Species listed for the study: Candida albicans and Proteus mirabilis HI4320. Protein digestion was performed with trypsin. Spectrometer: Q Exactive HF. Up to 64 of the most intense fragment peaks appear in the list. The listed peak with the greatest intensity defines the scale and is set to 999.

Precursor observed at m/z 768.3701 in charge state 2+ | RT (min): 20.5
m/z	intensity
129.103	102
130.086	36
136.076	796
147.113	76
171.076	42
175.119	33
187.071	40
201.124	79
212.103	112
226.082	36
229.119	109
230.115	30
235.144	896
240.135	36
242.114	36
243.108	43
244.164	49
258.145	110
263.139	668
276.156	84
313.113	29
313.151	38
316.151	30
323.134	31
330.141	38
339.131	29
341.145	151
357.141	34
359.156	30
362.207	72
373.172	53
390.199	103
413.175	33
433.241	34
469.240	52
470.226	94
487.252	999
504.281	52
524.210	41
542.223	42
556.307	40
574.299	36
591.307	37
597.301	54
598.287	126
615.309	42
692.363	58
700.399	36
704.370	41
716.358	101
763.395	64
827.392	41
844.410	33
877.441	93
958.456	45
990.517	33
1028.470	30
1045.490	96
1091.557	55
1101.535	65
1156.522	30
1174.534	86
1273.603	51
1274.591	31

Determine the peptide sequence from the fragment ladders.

Since the precursor at m/z 768.3701 has charge 2+, its neutral mass is 1534.726 Da.

Reading the y ions from the C-terminus, with water plus a proton (19.018) as the start:
y1 147.113: +128.095 = K
y2 276.156: +129.043 = E
y3 390.199: +114.043 = N
y4 487.252: +97.053 = P
y5 615.309: +128.057 = Q
y6 716.358: +101.049 = T
y7 844.410: +128.052 = Q
y8 958.456: +114.046 = N
y9 1045.490: +87.034 = S
y10 1174.534: +129.044 = E
y11 1273.603: +99.069 = V
Mass difference, last y ion to MH+: 262.13 = a gap, perhaps V + Y

b-ion ladder, read starting at the N-terminus, from a single proton (1.007):
b2 263.139: +262.132 = a gap, perhaps V + Y
b3 362.207: +99.068 = V

Partial sequence: [gap 262.132]VESNQTQPNEK.

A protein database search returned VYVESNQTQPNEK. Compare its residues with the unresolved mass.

The gap of 262.132 is VY, calculated 262.132.
Its calculated mass is 1534.726 Da, and the precursor gives 1534.726.

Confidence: 99%
Assigned peaks: 129.103: y1-H2O, 130.086: y1-NH3, 136.076: imm(Y), 147.113: y1, 201.124: int(VE-CO), 212.103: int(PN), 229.119: int(VE), 230.115: int(QT), 235.144: a2, 243.108: int(NQ), 258.145: y2-H2O, 263.139: b2, 276.156: y2, 316.151: int(VES), 323.134: int(PNE-H2O), 330.141: int(SNQ), 341.145: int(PNE), 362.207: b3, 373.172: y3-NH3, 390.199: y3, 469.240: y4-H2O, 470.226: y4-NH3, 487.252: y4, 597.301: y5-H2O, 598.287: y5-NH3, 615.309: y5, 716.358: y6, 827.392: y7-NH3, 844.410: y7, 958.456: y8, 1028.470: y9-NH3, 1045.490: y9, 1156.522: y10-H2O, 1174.534: y10, 1273.603: y11